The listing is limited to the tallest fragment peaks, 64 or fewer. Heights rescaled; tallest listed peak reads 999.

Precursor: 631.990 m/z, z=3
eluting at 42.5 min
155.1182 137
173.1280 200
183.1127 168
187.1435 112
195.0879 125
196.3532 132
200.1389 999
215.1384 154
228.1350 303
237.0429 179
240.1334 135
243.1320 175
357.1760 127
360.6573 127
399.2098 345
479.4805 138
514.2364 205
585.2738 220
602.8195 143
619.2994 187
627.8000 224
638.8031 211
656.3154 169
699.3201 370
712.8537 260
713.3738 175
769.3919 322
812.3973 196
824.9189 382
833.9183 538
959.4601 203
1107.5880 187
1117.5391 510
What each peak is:
| m/z | ion |
|---|---|
| 399.2098 | y(3) |
| 514.2364 | y(4) |
| 585.2738 | y(5) |
| 699.3201 | y(6) |
| 812.3973 | y(7) |
| 959.4601 | y(8) |
| 1117.5391 | y(10) |
| 627.8000 | y(11) 2+ |
| 656.3154 | y(12) 2+ |
| 712.8537 | y(13) 2+ |
| 769.3919 | y(14) 2+ |
| 833.9183 | y(15) 2+ |
| 228.1350 | b(2) |
| 357.1760 | b(3) |
| 619.2994 | y(11)-NH3 2+ |
| 824.9189 | y(15)-H2O 2+ |
| 200.1389 | a(2) |
| 195.0879 | internal-GH |
| 215.1384 | internal-IE-CO |
| 243.1320 | internal-IE |
Best hit: NIELIGHGTFLNADHSR [99%]
PTMs: none; Calculated monoisotopic mass: 1892.9493 Da; Intensity explained: 75%; Cleavages seen: 12 of 16; Protein match: Ribosome biogenesis protein TSR1 (TSR1, Q07381); Location: 679-695; Neutral mass: 1892.948 Da

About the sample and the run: The biological material was derived from Saccharomyces cerevisiae. The study asks how the ribosome quality control factor Asc1 controls the fate of HSP70 mRNA, and which proteins interact with Asc1. FLAG-tagged Asc1 was immunoprecipitated from yeast grown under heat shock or basal conditions and the co-purifying proteins were identified by LC-MS/MS. Only one heat-shock immunoprecipitation run is in this dataset. Experimental condition: strain: BY4741; material: cell lysate; genotype: Asc1-3xFLAG tagged; treatment: heat shock 42°C; time: 1 h; medium: YPD; extract: anti-FLAG immunoprecipitation. Digestion of the proteins employed trypsin. The data come from Orbitrap Fusion.